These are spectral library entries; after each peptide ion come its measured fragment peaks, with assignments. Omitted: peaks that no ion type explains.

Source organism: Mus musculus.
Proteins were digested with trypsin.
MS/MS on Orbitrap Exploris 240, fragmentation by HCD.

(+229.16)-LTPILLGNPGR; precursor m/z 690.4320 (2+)
112.09	5	R-17 immonium
155.08	5	int(PG)
157.11	4	y1-18
158.09	7	y1-17
175.12	18	y1
183.15	7	int(PI-28)
199.11	4	int(TP)
211.14	5	int(PI)
215.11	3	y2-17
230.17	76	whole tag
312.17	42	y3-17
312.19	4	int(TPI)
315.26	36	a1
324.23	11	int(PIL)
329.19	21	y3
343.25	66	b1
416.31	15	a2
425.28	4	int(TPIL)
426.21	10	y4-17
426.29	5	b2-18
443.24	4	y4
444.30	52	b2
500.26	12	y5
608.38	6	int(PILLGN)
613.34	12	y6
626.44	7	a4
654.44	28	b4
681.43	9	precursor-18^2
726.42	15	y7
739.53	6	a5
767.52	31	b5
839.51	6	y8
880.61	12	b6
919.54	4	y9-17
936.56	100	y9
937.63	10	b7
1023.68	6	a8
1037.61	43	y10
1051.67	17	b8
P(correct): 99%

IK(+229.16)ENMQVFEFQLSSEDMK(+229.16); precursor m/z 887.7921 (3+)
120.08	36	F immonium
230.17	100	whole tag
376.28	64	y1
507.32	27	y2
622.34	12	y3
838.42	19	y5
845.48	10	b5
925.45	41	y6
973.53	18	b6
1038.53	16	y7
1072.60	16	b7
P(correct): 99%

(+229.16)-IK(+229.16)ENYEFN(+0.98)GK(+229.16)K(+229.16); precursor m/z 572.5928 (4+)
230.17	94	whole tag
315.26	22	a1
343.25	49	b1
376.28	35	y1
395.78	100	y3^2
415.28	19	b3^2
453.29	15	y4^2
472.30	19	b4^2
526.83	10	y5^2
527.33	11	y5^2 iso1
553.83	11	b5^2
568.09	11	precursor-18^4
568.34	18	precursor-17^4
568.59	14	precursor-17^4 iso1
591.36	9	y6^2
618.36	33	b6^2
649.04	11	y10^3
672.88	12	y7^2
691.89	10	b7^2
749.40	47	b8^2
790.55	9	y3
P(correct): 99%

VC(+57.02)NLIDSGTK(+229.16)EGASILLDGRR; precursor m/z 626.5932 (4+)
133.04	27	C(cam) immonium
175.12	64	y1
194.62	88	y3^2
200.14	57	int(NL-28)
228.13	27	int(NL)
230.17	30	whole tag
232.11	17	a2
260.11	58	b2
275.08	38	int(C(+57.02)N)
365.22	10	y6^2
371.22	12	y3-17
374.15	37	b3
388.17	25	int(C(+57.02)NL)
388.24	31	y3
486.24	8	y4-17
487.23	10	b4
529.31	19	y10^2
568.00	13	y14^3
597.01	100	y15^3
635.35	73	y16^3
673.05	73	y17^3
710.74	32	y18^3
712.41	13	y6-17
748.75	32	y19^3
802.10	12	y20^3
886.00	16	y15-18^2
895.01	16	y15^2
895.51	20	y15^2 iso1
943.52	13	y16-18^2
944.01	37	y16-17^2
952.52	23	y16^2
1000.06	9	y17-18^2
1000.56	12	y17-17^2
1009.07	19	y17^2
P(correct): 99%